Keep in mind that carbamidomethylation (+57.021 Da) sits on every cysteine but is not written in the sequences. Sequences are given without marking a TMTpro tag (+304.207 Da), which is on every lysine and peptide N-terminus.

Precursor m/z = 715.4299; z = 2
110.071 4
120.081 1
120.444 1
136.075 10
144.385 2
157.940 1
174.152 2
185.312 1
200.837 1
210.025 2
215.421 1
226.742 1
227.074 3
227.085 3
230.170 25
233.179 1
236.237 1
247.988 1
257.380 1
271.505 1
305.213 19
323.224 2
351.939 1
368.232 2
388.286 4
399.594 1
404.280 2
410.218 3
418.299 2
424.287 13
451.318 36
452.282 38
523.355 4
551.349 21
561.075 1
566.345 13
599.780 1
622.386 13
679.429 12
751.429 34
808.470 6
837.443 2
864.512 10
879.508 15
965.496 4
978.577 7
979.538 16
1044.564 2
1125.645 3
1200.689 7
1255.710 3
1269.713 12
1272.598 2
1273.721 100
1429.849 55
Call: FVAEIDK, almost certain, 99%
Modifications: only the fixed ones | Elemental formula: C54[13C]14H110N10[15N]4O18 | Intensity explained: 59% | Bond coverage: 6 of 6 | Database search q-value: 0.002
Annotation: 120.081 [immonium F], 305.213 [tag ion], 424.287 [a1], 451.318 [y1], 452.282 [b1], 523.355 [a2], 551.349 [b2], 566.345 [y2], 622.386 [b3], 679.429 [y3], 751.429 [b4], 808.470 [y4], 864.512 [b5], 879.508 [y5], 978.577 [y6], 979.538 [b6], 1429.849 [precursor]

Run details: The enzyme used for digestion was trypsin. Recorded on Orbitrap Exploris 480. Multiply charged fragments may be listed at their singly charged m/z, since the data were charge-deconvoluted.